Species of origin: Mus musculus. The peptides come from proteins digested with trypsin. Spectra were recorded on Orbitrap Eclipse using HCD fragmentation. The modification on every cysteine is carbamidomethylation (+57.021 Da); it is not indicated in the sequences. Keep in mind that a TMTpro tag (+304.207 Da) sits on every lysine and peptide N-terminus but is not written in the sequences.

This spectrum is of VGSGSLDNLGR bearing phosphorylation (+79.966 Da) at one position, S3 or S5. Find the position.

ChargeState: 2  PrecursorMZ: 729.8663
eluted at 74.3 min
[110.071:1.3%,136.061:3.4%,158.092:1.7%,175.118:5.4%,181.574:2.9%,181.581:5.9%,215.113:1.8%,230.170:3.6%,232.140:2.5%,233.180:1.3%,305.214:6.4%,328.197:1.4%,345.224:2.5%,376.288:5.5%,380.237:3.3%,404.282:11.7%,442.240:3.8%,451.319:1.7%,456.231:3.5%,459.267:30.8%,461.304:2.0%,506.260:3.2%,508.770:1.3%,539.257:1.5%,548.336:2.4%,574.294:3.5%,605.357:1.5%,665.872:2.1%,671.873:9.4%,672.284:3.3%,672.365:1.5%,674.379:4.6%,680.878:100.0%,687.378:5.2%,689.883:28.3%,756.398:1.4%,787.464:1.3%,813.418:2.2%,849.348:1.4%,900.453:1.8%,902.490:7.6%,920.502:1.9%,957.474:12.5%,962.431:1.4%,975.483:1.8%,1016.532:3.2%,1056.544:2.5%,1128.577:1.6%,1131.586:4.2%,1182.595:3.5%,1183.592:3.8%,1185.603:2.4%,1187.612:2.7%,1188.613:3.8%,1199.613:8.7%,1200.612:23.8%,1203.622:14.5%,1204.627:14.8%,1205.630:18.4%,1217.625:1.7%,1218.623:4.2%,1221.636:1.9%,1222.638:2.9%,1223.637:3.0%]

The residue carrying it is S5: VGSGS[Phospho]LDNLGR. With the modification on S5 there is a fit to b3 at 548.336 and b4 at 605.357; with it on S3 there is not.

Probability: 99%
Matched peaks: y1 = 175.118, y2 = 232.140, y3 = 345.224, y4 = 459.267, y5 = 574.294, y6 = 687.378, b1 = 404.282, b2 = 461.304, b3 = 548.336, b4 = 605.357, y1-NH3 = 158.092, y2-NH3 = 215.113, y3-NH3 = 328.197, y4-NH3 = 442.240, y7-H3PO4 = 756.398, y8-H3PO4 = 813.418, y9-H3PO4 = 900.453, y10-H3PO4 = 957.474, b5-H3PO4 = 674.379, b6-H3PO4 = 787.464, b7-H3PO4 = 902.490, b8-H3PO4 = 1016.532, a1 = 376.288, p-H3PO4^2+ = 680.878, tag ion = 305.214